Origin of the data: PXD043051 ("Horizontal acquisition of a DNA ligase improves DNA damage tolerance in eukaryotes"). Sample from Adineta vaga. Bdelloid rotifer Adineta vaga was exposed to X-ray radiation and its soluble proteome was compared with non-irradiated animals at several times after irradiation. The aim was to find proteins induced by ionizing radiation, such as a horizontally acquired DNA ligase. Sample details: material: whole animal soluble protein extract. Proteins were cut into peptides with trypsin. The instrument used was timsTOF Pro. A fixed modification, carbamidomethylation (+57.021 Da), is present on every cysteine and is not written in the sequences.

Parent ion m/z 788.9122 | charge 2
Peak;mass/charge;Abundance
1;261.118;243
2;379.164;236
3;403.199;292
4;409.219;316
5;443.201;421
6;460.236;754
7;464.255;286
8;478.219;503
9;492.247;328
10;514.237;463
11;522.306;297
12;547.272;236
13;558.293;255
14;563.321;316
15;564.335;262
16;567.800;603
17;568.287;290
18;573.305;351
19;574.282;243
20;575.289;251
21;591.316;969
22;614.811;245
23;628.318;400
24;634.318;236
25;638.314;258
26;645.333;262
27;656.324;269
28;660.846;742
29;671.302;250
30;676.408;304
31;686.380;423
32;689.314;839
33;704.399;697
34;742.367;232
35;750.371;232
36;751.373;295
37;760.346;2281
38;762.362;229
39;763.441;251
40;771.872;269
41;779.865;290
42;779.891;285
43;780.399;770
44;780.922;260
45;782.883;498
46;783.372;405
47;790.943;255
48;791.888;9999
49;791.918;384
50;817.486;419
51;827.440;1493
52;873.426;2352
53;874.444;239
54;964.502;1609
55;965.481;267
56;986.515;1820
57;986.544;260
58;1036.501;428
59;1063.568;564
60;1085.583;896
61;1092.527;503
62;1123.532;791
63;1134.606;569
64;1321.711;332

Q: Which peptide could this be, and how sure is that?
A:
* GQAWAVHGFTIAYR [firm, 99%]

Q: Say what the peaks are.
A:
ion	m/z
y3	409.22
b4	443.20
b5	514.24
y4	522.31
y10++	567.80
y11++	660.85
b7	750.37
parent-H2O++	779.89
parent-NH3++	780.40
y7	827.44
y8	964.50
y9	1063.57
y10	1134.61

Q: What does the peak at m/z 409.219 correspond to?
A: m/z 409.219 is labelled y3, which refers to the last 3 residues (AYR), charge 1+.

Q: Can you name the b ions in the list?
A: b4, b5 and b7.

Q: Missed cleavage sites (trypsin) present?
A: None present.

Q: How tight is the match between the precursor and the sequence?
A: Calculation gives m/z 788.9046, hence an error of +9.6 ppm.